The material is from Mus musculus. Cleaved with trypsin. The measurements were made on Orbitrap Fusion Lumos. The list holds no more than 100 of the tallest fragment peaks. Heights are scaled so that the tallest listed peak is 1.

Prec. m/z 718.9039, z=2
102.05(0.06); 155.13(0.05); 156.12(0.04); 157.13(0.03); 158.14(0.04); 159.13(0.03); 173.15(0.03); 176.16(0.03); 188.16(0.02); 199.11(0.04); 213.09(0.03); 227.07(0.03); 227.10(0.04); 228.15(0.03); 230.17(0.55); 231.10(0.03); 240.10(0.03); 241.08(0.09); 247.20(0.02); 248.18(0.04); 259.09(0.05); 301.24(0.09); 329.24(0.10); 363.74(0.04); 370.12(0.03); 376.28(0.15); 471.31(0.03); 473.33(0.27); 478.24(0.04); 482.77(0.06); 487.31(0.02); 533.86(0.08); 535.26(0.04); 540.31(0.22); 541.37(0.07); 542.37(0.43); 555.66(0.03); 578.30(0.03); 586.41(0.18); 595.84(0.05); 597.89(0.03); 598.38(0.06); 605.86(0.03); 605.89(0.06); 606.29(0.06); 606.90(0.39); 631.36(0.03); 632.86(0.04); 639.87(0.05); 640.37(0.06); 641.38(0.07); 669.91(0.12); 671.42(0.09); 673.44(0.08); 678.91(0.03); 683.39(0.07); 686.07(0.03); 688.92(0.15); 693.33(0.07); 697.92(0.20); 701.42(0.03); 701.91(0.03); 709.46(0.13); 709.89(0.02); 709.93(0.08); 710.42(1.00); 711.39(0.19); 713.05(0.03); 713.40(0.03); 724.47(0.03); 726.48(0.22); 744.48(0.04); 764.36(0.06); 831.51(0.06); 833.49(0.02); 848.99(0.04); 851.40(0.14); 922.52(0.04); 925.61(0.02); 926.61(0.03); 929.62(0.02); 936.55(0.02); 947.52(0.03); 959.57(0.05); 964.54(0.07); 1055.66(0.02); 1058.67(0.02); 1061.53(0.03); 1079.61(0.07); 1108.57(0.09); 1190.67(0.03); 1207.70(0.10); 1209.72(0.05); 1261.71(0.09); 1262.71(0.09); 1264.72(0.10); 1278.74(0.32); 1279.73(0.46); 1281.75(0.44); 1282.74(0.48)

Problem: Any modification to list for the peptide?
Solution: Yes, specifically a TMT 6/10/11-plex tag on the N-terminus, methylthio (MMTS) blocking on C2 and a TMT 6/10/11-plex tag on K10.

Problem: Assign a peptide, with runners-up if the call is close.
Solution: [+229.1629]-VC[+45.9877]GASASPLK[+229.1629]
Estimated confidence: near certain, 99%
Next best: -

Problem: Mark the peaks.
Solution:
230.17: whole tag
586.41: y3
376.28: y1
851.40: b7
329.24: b1
1108.57: y9
301.24: a1
673.44: y4
693.33: b5
764.36: b6
606.29: b4
831.51: y6
959.57: y8
535.26: b3
744.48: y5
478.24: b2
1061.53: b9
578.30: a4
709.89: parent-18^2